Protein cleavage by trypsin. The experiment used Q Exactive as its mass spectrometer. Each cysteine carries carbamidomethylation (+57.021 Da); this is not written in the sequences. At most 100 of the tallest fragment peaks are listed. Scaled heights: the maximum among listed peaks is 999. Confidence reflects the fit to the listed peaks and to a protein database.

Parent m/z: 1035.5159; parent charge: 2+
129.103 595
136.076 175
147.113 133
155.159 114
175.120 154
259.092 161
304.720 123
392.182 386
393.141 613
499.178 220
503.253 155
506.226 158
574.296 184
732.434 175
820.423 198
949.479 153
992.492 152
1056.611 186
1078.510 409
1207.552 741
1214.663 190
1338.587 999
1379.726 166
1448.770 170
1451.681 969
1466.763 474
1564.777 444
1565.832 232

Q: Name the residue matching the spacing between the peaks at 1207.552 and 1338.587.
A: The difference is 131.035, which corresponds to methionine (M), residue mass 131.040.

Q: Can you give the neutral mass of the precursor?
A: With 1.00728 as the proton mass, (m/z − 1.00728) × 2 = 2069.017 Da.

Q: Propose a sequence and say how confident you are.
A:
- VKDYLLMEEEFVAAQER (confidence 95%)

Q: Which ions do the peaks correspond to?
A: y11 = 1338.59; y12 = 1451.68; y10 = 1207.55; y13 = 1564.78; y9 = 1078.51; int. DYL = 392.18; y7 = 820.42; y5 = 574.30; b6 = 732.43; Y immonium = 136.08; int. EE = 259.09; y4 = 503.25; y1 = 175.12; y8 = 949.48

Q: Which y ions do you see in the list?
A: y1, y4, y5, y7, y8, y9, y10, y11, y12 and y13.

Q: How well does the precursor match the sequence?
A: Theoretical m/z 1035.5142; mass error +1.6 ppm.

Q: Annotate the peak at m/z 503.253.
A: m/z 503.253 is due to y4, that is, the last 4 residues (AQER), charge 1+.

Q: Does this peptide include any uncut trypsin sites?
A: Uncut after K2; total 1.